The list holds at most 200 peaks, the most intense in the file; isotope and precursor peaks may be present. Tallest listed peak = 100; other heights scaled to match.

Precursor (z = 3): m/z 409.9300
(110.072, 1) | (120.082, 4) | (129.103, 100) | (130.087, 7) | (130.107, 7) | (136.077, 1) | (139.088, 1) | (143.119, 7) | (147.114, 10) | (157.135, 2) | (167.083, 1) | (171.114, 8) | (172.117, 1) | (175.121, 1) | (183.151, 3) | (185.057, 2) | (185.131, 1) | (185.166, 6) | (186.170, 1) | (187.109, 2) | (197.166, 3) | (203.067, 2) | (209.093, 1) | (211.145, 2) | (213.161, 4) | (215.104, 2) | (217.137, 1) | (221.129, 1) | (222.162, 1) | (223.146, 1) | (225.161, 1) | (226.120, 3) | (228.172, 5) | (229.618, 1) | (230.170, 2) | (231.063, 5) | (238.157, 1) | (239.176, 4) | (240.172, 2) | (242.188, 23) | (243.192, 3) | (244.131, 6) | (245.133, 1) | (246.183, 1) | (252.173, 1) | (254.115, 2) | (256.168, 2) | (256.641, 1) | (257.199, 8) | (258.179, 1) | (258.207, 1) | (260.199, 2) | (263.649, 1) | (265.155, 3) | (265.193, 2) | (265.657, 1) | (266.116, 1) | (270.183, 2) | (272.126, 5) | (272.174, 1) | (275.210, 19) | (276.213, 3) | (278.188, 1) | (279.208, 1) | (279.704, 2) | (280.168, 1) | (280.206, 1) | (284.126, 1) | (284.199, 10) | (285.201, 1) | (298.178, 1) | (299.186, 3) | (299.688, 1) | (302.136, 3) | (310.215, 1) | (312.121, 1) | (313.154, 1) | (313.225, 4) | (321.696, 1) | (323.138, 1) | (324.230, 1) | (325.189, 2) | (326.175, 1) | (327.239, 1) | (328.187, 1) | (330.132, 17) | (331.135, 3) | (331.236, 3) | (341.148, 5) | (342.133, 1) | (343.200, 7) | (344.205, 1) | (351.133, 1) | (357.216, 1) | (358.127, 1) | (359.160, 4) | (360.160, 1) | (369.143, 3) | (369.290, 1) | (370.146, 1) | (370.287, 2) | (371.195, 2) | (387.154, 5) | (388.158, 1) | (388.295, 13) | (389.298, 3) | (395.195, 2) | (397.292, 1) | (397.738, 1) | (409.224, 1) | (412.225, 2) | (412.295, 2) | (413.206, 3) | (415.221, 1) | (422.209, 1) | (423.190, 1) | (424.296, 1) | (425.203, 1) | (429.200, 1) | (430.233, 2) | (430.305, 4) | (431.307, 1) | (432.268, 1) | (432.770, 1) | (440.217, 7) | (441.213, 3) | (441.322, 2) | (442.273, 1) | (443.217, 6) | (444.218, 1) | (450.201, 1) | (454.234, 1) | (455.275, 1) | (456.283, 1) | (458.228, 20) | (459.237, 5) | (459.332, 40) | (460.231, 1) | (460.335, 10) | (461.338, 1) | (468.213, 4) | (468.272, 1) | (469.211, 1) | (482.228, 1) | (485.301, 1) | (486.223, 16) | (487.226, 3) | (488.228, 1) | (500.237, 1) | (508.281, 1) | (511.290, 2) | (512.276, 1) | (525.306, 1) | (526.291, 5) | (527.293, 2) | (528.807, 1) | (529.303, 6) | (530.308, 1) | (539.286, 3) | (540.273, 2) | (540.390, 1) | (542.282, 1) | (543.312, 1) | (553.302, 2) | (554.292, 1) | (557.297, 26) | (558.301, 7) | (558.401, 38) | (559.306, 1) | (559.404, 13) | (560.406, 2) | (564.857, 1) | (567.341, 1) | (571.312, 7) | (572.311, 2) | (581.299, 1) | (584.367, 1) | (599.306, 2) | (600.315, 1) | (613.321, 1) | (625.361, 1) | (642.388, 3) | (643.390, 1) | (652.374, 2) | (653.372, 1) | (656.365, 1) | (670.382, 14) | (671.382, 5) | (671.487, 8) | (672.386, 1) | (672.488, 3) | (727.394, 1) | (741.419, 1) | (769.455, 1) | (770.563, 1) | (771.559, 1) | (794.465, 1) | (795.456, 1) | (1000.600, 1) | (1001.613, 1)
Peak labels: 129.103 is y1-18; 130.087 is y1-17; 130.107 is y1-18 M+1; 147.114 is y1; 211.145 is b2-17; 228.172 is b2; 229.618 is b4^2; 230.170 is y4^2; 257.199 is y2-18; 275.210 is y2; 276.213 is y2 M+1; 279.704 is y5^2; 280.206 is y5^2 M+1; 284.199 is internal-IVA; 285.201 is internal-IVA M+1; 313.225 is internal-ALK; 325.189 is b3-18; 326.175 is b3-17; 328.187 is internal-DVI; 330.132 is internal-DDV; 331.135 is internal-DDV M+1; 343.200 is b3; 344.205 is b3 M+1; 359.160 is internal-KDD; 360.160 is internal-KDD M+1; 370.287 is y3-18; 388.295 is y3; 389.298 is y3 M+1; 412.295 is internal-VALK; 430.233 is a4; 440.217 is b4-18; 441.322 is y4-18; 443.217 is internal-DDVI; 444.218 is internal-DDVI M+1; 458.228 is b4; 459.332 is y4; 460.335 is y4 M+1; 461.338 is y4 M+2; 529.303 is a5; 530.308 is a5 M+1; 539.286 is b5-18; 540.273 is b5-17; 557.297 is b5; 558.301 is b5 M+1; 558.401 is y5; 559.306 is b5 M+2; 559.404 is y5 M+1; 560.406 is y5 M+2; 564.857 is y10^2; 642.388 is a6; 643.390 is a6 M+1; 652.374 is b6-18; 670.382 is b6; 671.382 is b6 M+1; 671.487 is y6; 672.386 is b6 M+2; 672.488 is y6 M+1; 769.455 is b7; 770.563 is y7; 771.559 is y7 M+1
Suggested sequence: VKDDVIVALKK
P(correct): 99%
Next best: none
Source protein: tRNA wybutosine-synthesizing protein 3 homolog (TYW3, Q6IPR3) | Taxon: Homo sapiens | Precursor neutral mass: 1226.768 Da

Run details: Species of origin: Homo sapiens. Ions fragmented via HCD.